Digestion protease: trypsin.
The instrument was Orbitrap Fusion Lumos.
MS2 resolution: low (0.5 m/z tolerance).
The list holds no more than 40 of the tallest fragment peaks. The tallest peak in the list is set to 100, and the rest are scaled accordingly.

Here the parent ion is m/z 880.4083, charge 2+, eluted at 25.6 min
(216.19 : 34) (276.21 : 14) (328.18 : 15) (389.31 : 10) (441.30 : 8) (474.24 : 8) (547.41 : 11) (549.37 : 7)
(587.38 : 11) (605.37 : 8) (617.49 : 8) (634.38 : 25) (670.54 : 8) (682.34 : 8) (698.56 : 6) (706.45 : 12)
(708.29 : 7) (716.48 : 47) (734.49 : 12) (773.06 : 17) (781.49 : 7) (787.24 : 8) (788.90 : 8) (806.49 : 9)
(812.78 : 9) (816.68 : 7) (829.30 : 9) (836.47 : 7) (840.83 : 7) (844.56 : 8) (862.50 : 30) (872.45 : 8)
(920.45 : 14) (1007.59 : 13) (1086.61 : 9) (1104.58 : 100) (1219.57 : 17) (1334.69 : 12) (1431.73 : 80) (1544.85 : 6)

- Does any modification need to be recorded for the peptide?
  No.

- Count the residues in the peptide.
  18 residues in total.

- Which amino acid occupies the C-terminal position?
  R, arginine.

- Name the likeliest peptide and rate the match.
  SQLPDDPSGGTGVGTDTR
ID confidence: almost certain, 99%

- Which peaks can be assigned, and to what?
  216.19  b2+
276.21  y2+
474.24  y4-H2O+
549.37  y5+
716.48  y15++
773.06  y16++
806.49  y8+
920.45  y10+
1007.59  y11+
1086.61  y12-H2O+
1104.58  y12+
1219.57  y13+
1334.69  y14+
1431.73  y15+
1544.85  y16+

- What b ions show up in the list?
  b2.

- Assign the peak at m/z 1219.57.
  For m/z 1219.57, the assignment is y13+: the last 13 residues (DPSGGTGVGTDTR), charge 1+.

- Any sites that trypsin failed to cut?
  There are none.